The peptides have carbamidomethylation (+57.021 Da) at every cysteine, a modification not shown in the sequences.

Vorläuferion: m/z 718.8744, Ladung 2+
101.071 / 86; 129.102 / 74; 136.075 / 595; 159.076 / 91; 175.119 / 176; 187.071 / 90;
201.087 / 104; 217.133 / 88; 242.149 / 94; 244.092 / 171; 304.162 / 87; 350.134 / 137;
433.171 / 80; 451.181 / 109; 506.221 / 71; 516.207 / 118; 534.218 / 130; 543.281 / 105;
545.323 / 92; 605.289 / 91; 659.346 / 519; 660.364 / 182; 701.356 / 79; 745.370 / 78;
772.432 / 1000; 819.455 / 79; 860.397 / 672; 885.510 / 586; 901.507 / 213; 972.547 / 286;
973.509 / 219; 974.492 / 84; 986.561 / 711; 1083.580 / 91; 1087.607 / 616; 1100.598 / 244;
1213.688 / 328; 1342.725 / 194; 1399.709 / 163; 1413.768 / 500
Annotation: 175.119 [y1] | 304.162 [y2] | 659.346 [y5] | 772.432 [y6] | 885.510 [y7] | 986.561 [y8] | 1087.607 [y9] | 187.071 [b2] | 350.134 [b3] | 451.181 [b4] | 433.171 [b4-H2O] | 534.218 [b5-H2O] | 159.076 [a2] | 242.149 [internal QL] | 101.071 [imm. Q] | 136.075 [imm. Y]
Suggested sequence: DAYTTLLNQLER
Confidence in the match: almost certain
Also possible: -
PTMs: none
Theoretical neutral mass: 1435.7307 Da
Explained intensity: 54%
Bond coverage: 8 of 11
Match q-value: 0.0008
Measured neutral mass: 1435.734 Da

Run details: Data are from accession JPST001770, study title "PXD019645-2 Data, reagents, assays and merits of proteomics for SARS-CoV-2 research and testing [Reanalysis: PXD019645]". The proteins underwent trypsin digestion. Measurements were performed with Orbitrap Fusion Lumos as the instrument.